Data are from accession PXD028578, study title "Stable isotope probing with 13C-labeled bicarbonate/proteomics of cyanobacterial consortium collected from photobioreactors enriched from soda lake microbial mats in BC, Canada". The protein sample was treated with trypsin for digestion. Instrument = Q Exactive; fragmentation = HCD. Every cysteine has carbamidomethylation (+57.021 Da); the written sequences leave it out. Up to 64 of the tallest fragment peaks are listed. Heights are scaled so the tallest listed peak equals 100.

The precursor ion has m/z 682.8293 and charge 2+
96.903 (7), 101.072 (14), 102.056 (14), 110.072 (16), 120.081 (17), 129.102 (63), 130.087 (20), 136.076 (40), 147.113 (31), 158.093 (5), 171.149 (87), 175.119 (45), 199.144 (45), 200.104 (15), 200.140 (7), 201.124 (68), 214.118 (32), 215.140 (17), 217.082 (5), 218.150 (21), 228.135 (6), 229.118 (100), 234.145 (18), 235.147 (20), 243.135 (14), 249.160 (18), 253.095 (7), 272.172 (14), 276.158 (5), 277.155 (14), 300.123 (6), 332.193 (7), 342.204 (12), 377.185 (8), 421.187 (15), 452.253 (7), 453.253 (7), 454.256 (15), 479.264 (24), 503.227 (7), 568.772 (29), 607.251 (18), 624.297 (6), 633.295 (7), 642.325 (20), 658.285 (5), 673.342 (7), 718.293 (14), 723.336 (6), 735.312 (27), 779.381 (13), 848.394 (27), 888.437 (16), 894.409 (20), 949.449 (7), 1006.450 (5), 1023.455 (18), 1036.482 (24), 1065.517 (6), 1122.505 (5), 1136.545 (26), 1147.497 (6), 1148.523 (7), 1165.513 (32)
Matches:
1. VELEDHYFNAK [99%]
Monoisotopic mass: 1363.6408 Da; Explained intensity: 51%; Cleavages seen: 10 of 10; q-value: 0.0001; Observed mass: 1363.644 Da
Ions assigned: 102.056 imm. E | 110.072 imm. H | 120.081 imm. F | 129.102 y(1)-H2O | 130.087 y(1)-NH3 | 136.076 imm. Y | 147.113 y(1) | 200.140 y(2)-H2O | 201.124 a(2) | 215.140 internal EL-CO | 218.150 y(2) | 229.118 b(2) | 243.135 internal EL | 253.095 internal DH | 332.193 y(3) | 342.204 b(3) | 479.264 y(4) | 503.227 y(8)-H2O++ | 568.772 y(9)++ | 624.297 y(10)-H2O++ | 633.295 y(10)++ | 642.325 y(5) | 723.336 b(6) | 779.381 y(6) | 894.409 y(7) | 1023.455 y(8) | 1136.545 y(9) | 1147.497 b(9)